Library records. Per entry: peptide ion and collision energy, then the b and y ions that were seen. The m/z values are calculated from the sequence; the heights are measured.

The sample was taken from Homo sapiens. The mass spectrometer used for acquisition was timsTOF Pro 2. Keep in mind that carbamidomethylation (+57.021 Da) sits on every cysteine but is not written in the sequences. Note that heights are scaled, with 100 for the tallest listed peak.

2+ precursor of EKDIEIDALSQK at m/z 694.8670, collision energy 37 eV
m/z 373.172 I 49 (b3+)
m/z 475.287 I 27 (y4+)
m/z 486.256 I 100 (b4+)
m/z 615.298 I 62 (b5+)
m/z 661.352 I 55 (y6+)
m/z 774.436 I 61 (y7+)
m/z 843.409 I 41 (b7+)
m/z 903.478 I 77 (y8+)
m/z 1114.563 I 48 (b10+)
m/z 1131.589 I 20 (y10+)

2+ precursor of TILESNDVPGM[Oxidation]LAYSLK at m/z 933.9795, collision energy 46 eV
m/z 328.223 I 100 (b3+)
m/z 347.229 I 27 (y3+)
m/z 457.266 I 93 (b4+)
m/z 510.292 I 42 (y4+)
m/z 581.329 I 50 (y5+)
m/z 658.341 I 52 (b6+)
m/z 694.413 I 50 (y6+)
m/z 773.368 I 49 (b7+)
m/z 872.436 I 29 (b8+)
m/z 898.470 I 12 (y8+)
m/z 969.489 I 45 (b9+)
m/z 995.523 I 71 (y9+)
m/z 1026.510 I 28 (b10+)
m/z 1094.591 I 38 (y10+)
m/z 1209.618 I 30 (y11+)
m/z 1286.630 I 42 (b12+)
m/z 1323.661 I 13 (y12+)
m/z 1410.693 I 13 (y13+)

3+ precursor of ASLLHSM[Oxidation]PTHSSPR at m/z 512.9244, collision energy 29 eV
m/z 272.160 I 37 (b3+)
m/z 391.201 I 88 (y7++)
m/z 427.215 I 100 (b8++)
m/z 446.236 I 68 (y4+)
m/z 508.235 I 94 (y9++)
m/z 522.303 I 61 (b5+)
m/z 576.764 I 47 (y10++)
m/z 583.295 I 72 (y5+)
m/z 589.785 I 58 (b11++)
m/z 609.336 I 48 (b6+)
m/z 633.301 I 82 (b12++)
m/z 633.306 I 56 (y11++)
m/z 684.342 I 43 (y6+)
m/z 689.848 I 92 (y12++)
m/z 756.371 I 22 (b7+)
m/z 781.395 I 88 (y7+)
m/z 928.431 I 46 (y8+)
m/z 954.471 I 42 (b9+)
m/z 1015.463 I 48 (y9+)

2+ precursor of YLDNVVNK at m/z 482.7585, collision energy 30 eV
m/z 261.156 I 76 (y2+)
m/z 360.224 I 41 (y3+)
m/z 459.293 I 6 (y4+)
m/z 506.225 I 41 (b4+)
m/z 605.293 I 17 (b5+)
m/z 688.362 I 100 (y6+)
m/z 801.446 I 40 (y7+)

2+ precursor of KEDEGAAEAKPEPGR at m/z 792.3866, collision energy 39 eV
m/z 329.193 I 67 (y3+)
m/z 555.289 I 100 (y5+)
m/z 754.421 I 66 (y7+)
m/z 954.500 I 71 (y9+)
m/z 1082.559 I 34 (y11+)
m/z 1455.671 I 49 (y14+)

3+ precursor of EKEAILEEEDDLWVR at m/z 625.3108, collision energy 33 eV
m/z 458.225 I 63 (b4+)
m/z 460.267 I 10 (y3+)
m/z 531.249 I 56 (y8++)
m/z 571.309 I 78 (b5+)
m/z 573.351 I 34 (y4+)
m/z 684.393 I 100 (b6+)
m/z 688.378 I 68 (y5+)
m/z 803.405 I 28 (y6+)
m/z 813.435 I 43 (b7+)
m/z 932.447 I 66 (y7+)
m/z 942.478 I 46 (b8+)
m/z 1061.490 I 54 (y8+)
m/z 1190.532 I 54 (y9+)
m/z 1301.574 I 73 (b11+)

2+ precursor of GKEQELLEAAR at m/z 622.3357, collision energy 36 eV
m/z 559.320 I 100 (y5+)
m/z 672.404 I 91 (y6+)
m/z 685.352 I 57 (b6+)
m/z 798.436 I 70 (b7+)
m/z 801.446 I 68 (y7+)
m/z 929.505 I 70 (y8+)
m/z 1058.548 I 22 (y9+)

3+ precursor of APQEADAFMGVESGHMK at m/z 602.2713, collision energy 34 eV
m/z 415.212 I 39 (y3+)
m/z 422.703 I 42 (y8++)
m/z 426.198 I 26 (b4+)
m/z 472.234 I 15 (y4+)
m/z 497.235 I 29 (b5+)
m/z 612.262 I 66 (b6+)
m/z 683.299 I 47 (b7+)
m/z 688.308 I 100 (y6+)
m/z 690.308 I 35 (y13++)
m/z 787.377 I 26 (y7+)
m/z 830.368 I 43 (b8+)
m/z 844.398 I 42 (y8+)
m/z 961.408 I 23 (b9+)
m/z 975.439 I 38 (y9+)
m/z 1018.430 I 34 (b10+)

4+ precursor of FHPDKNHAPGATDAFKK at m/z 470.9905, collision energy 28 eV
m/z 247.160 I 37 (y4++)
m/z 275.208 I 48 (y2+)
m/z 285.135 I 17 (b2+)
m/z 355.198 I 33 (y6++)
m/z 382.187 I 18 (b3+)
m/z 422.276 I 40 (y3+)
m/z 467.753 I 100 (y9++)
m/z 474.228 I 45 (b8++)
m/z 493.313 I 19 (y4+)
m/z 551.265 I 56 (b10++)
m/z 586.783 I 46 (b11++)
m/z 608.340 I 80 (y5+)
m/z 625.309 I 34 (b5+)
m/z 637.307 I 28 (b12++)
m/z 709.388 I 26 (y6+)
m/z 750.384 I 40 (y14++)
m/z 780.425 I 23 (y7+)
m/z 837.446 I 43 (y8+)
m/z 876.411 I 24 (b7+)
m/z 934.499 I 28 (y9+)
m/z 947.448 I 68 (b8+)
m/z 1005.536 I 6 (y10+)

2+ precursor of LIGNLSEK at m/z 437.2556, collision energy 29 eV
m/z 276.155 I 63 (y2+)
m/z 363.187 I 61 (y3+)
m/z 476.271 I 47 (y4+)
m/z 511.324 I 75 (b5+)
m/z 590.314 I 15 (y5+)
m/z 647.336 I 97 (y6+)
m/z 760.420 I 100 (y7+)

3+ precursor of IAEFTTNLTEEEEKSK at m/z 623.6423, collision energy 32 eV
m/z 490.233 I 21 (y8++)
m/z 491.282 I 59 (y4+)
m/z 620.325 I 69 (y5+)
m/z 654.320 I 60 (y11++)
m/z 704.844 I 76 (y12++)
m/z 749.368 I 36 (y6+)
m/z 778.378 I 80 (y13++)
m/z 842.899 I 57 (y14++)
m/z 861.907 I 61 (b15++)
m/z 878.410 I 98 (y7+)
m/z 878.418 I 78 (y15++)
m/z 979.458 I 24 (y8+)
m/z 1092.542 I 99 (y9+)
m/z 1206.585 I 100 (y10+)
m/z 1307.633 I 21 (y11+)
m/z 1408.680 I 22 (y12+)